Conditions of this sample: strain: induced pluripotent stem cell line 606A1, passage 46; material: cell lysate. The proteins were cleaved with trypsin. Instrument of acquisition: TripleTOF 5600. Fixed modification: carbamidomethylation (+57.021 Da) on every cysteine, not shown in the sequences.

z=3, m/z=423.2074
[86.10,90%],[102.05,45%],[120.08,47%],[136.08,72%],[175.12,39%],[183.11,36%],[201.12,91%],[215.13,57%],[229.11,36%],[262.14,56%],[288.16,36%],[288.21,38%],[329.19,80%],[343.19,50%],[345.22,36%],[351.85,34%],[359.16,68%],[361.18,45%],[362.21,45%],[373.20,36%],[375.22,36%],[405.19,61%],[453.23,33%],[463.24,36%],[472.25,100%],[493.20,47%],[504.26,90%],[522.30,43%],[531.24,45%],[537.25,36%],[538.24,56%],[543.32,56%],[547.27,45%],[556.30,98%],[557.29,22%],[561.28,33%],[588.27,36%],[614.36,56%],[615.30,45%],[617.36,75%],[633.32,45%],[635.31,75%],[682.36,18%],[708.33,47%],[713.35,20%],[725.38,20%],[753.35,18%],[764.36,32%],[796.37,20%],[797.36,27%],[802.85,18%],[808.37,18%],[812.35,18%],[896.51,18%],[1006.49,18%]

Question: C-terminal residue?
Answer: Arginine [R].

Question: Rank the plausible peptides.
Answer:
- RSDLYESELR [98%]

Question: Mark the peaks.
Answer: 472.25 b4, 86.10 immonium L/I, 635.31 b5, 136.08 immonium Y, 359.16 b3, 102.05 immonium E, 547.27 b9++, 615.30 y5-H2O, 633.32 y5, 175.12 y1, 288.21 y2, 764.36 b6, 796.37 y6, 1006.49 y8-H2O